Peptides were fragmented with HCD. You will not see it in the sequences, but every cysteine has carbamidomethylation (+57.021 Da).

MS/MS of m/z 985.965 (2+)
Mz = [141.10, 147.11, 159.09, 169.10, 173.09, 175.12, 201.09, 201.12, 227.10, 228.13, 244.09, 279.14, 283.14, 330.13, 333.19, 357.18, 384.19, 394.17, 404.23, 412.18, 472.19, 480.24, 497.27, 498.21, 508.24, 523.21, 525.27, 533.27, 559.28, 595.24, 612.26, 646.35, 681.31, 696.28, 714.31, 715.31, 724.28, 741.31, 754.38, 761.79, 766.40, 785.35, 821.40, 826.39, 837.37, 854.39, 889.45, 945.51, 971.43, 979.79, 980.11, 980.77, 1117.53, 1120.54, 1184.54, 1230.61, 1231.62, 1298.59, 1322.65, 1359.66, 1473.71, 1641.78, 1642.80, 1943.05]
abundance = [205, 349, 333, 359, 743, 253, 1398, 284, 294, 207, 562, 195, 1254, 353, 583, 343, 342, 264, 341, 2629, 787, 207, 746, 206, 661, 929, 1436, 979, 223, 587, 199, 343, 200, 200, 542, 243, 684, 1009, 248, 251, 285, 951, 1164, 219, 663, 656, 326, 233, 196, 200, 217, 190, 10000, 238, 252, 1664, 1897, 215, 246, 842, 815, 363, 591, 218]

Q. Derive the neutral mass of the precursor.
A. In daltons, 1969.915, from (m/z − 1.00728) × 2.

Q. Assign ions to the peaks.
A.
147.11 y1
333.19 y2
404.23 y3
533.27 y4
646.35 y5
889.45 y7
1117.53 y9
559.28 y9²⁺
1230.61 y10
1359.66 y11
1473.71 y12
1641.78 y14
821.40 y14²⁺
201.09 b2
330.13 b3
498.21 b5
612.26 b6
741.31 b7
854.39 b8
595.24 b6-NH3
724.28 b7-NH3
837.37 b8-NH3
173.09 a2
141.10 int PA-CO
169.10 int PA
227.10 int EP
244.09 int NE
283.14 int PAN
357.18 int NEL
412.18 int EPAN
472.19 int PMNE
525.27 int PANEL
714.31 int PMNEIE
159.09 immonium W
1231.62 y10 iso1
1642.80 y14 iso1

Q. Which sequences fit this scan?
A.
1. AEEPANELPMNEIEAWK (confidence 99%)

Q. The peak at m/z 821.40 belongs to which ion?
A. The ion observed at m/z 821.40 is y14²⁺. It represents the last 14 residues (PANELPMNEIEAWK), charge 2+.

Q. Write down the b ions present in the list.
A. b2, b3, b5, b6, b7 and b8.

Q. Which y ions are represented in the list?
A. y1, y2, y3, y4, y5, y7, y9, y10, y11, y12 and y14.

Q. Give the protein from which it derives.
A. 5'-3' exonuclease PLD3 (PLD3, Q8IV08), residues 14 to 30.